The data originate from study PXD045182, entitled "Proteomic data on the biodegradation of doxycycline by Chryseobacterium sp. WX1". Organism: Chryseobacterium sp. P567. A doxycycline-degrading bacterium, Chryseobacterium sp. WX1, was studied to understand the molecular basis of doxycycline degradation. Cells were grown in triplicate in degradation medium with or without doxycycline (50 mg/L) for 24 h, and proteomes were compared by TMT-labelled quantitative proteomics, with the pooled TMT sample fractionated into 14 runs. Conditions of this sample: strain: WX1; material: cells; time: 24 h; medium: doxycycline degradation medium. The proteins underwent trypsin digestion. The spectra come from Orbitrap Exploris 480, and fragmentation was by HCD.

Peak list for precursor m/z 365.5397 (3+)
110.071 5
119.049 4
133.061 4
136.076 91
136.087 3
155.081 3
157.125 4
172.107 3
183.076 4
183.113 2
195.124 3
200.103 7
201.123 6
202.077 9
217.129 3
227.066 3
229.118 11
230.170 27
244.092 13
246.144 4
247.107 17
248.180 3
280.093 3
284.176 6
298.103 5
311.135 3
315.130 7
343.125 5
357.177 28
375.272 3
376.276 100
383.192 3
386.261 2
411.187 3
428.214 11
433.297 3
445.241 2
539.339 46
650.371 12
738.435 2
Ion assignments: y(1) (376.276), y(2) (539.339), y(4) (738.435), b(2) (229.118), b(3) (357.177), b(4) (428.214), y(3)-NH3 (650.371), b(4)-NH3 (411.187), a(2) (201.123), internal QA-CO (172.107), internal QA (200.103), internal DQ (244.092), internal DQA (315.130), immonium Y (136.076), tag ion (230.170)
Interpretation: LDQAQYK(+229.16) 0.98
Mods: a TMT 6/10/11-plex tag on K7
Chemical formula: C46[13C]4H80N11[15N]O15
Calculated mass: 1093.5971 Da
Mass error: +0.2 ppm
Intensity explained: 77%
Residues whose order the peaks leave open: L1-D2